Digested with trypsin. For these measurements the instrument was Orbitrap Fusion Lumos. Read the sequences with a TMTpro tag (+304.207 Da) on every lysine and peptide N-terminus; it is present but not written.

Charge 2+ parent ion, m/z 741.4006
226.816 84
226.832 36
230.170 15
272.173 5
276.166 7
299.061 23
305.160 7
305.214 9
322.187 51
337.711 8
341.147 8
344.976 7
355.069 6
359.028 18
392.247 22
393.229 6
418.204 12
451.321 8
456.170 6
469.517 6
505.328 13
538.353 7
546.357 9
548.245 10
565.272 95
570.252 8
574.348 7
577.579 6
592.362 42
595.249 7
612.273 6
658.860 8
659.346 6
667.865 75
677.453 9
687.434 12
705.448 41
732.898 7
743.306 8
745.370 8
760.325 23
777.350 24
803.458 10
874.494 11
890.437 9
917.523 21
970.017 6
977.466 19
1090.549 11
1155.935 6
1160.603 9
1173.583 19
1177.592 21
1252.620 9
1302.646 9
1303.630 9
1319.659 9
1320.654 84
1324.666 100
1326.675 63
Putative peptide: SISIPDQDRF
Chance of being right: 0.99
Not ruled out: none found
Modified residues: only the fixed ones
Chemical formula: C59[13C]7H105N15[15N]2O21
Calculated monoisotopic mass: 1480.7846 Da
Mass error: +1.3 ppm
Bonds covered: 7 of 9
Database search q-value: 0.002
Peptide ends: one end was not made by the enzyme
Residues the ladder does not order: P5-D6, Q7-D8
Assignments:
y(2)-NH3 305.160
cleaved tag 305.214
y(2) 322.187
internal-PDQ 341.147
b(1) 392.247
internal-PDQD 456.170
b(2) 505.328
y(4)-NH3 548.245
y(4) 565.272
b(3)-H2O 574.348
b(3) 592.362
internal-PDQDR 612.273
b(9)++ 658.860
a(4) 677.453
b(4)-H2O 687.434
b(4) 705.448
y(6)-NH3 760.325
y(6) 777.350
y(7) 890.437
b(6) 917.523
y(8) 977.466
y(9) 1090.549
b(8) 1160.603